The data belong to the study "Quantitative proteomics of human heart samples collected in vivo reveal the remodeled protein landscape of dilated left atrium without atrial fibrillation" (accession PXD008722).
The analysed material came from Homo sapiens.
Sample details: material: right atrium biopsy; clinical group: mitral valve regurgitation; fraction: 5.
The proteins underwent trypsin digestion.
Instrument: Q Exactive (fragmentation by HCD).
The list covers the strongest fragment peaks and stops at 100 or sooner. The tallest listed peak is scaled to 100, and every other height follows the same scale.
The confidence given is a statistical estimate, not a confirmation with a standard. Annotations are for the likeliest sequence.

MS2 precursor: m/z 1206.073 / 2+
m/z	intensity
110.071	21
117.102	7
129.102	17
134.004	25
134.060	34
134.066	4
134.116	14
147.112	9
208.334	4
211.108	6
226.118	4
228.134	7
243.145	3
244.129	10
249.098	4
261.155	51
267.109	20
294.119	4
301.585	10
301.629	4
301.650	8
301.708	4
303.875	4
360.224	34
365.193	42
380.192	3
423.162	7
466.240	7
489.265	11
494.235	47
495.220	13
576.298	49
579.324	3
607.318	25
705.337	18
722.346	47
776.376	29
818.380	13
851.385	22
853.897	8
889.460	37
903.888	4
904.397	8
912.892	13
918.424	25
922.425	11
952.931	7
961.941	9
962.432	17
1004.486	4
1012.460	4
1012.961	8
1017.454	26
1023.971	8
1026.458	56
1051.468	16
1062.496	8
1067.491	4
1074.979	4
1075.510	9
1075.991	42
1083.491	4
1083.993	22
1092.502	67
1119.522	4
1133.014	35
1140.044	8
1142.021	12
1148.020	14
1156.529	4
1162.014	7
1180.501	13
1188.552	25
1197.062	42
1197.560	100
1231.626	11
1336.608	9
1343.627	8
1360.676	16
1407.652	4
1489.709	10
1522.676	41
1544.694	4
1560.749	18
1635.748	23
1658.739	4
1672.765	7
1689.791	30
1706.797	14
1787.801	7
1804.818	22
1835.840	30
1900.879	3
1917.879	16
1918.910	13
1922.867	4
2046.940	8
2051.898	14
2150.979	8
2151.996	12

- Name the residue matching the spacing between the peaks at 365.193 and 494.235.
  The interval measures 129.042 and matches glutamate (E), residue mass 129.043.

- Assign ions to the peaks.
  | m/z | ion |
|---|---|
| 110.071 | immonium H |
| 129.102 | y1-H2O |
| 147.112 | y1 |
| 211.108 | b2-NH3 |
| 228.134 | b2 |
| 243.145 | y2-H2O |
| 244.129 | y2-NH3 |
| 249.098 | int HE-H2O |
| 261.155 | y2 |
| 267.109 | int HE |
| 360.224 | y3 |
| 365.193 | b3 |
| 380.192 | int HEL |
| 466.240 | a4 |
| 489.265 | y4 |
| 494.235 | b4 |
| 495.220 | int HELD |
| 576.298 | y5 |
| 579.324 | a5 |
| 607.318 | b5 |
| 705.337 | y6 |
| 722.346 | b6 |
| 776.376 | y7 |
| 818.380 | b14++ |
| 851.385 | b7 |
| 853.897 | b15++ |
| 889.460 | y8 |
| 918.424 | b16++ |
| 922.425 | b8 |
| 952.931 | b17-H2O++ |
| 961.941 | b17++ |
| 1004.486 | y9 |
| 1017.454 | b18-H2O++ |
| 1023.971 | y18++ |
| 1026.458 | b18++ |
| 1051.468 | b9 |
| 1067.491 | b19-NH3++ |
| 1075.991 | b19++ |
| 1083.491 | y19-H2O++ |
| 1083.993 | y19-NH3++ |
| 1092.502 | y19++ |
| 1133.014 | b20++ |
| 1148.020 | y20-NH3++ |
| 1156.529 | y20++ |
| 1180.501 | b10 |
| 1197.062 | precursor-H2O++ |
| 1197.560 | precursor-NH3++ |
| 1231.626 | y11 |
| 1336.608 | b11 |
| 1343.627 | y12-NH3 |
| 1360.676 | y12 |
| 1407.652 | b12 |
| 1489.709 | y13 |
| 1522.676 | b13 |
| 1560.749 | y14 |
| 1635.748 | b14 |
| 1672.765 | y15-NH3 |
| 1689.791 | y15 |
| 1706.797 | b15 |
| 1787.801 | y16-NH3 |
| 1804.818 | y16 |
| 1835.840 | b16 |
| 1900.879 | y17-NH3 |
| 1917.879 | y17 |
| 1922.867 | b17 |
| 2046.940 | y18 |
| 2051.898 | b18 |
| 2150.979 | b19 |
| 2151.996 | b19 isotope |

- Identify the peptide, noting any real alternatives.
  {"VQHELDEAEERADIAESQ[+0.9840]VNK": 0.99}

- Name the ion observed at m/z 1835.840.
  At m/z 1835.840: b16, corresponding to the first 16 residues (VQHELDEAEERADIAE), charge 1+.

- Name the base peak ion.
  The peak at m/z 1197.560 is assigned to precursor-NH3++, which represents the whole peptide after loss of ammonia.

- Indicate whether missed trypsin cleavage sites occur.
  1, located after R11.

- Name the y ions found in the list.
  y1, y2, y3, y4, y5, y6, y7, y8, y9, y11, y12, y13, y14, y15, y16, y17, y18, y19 and y20.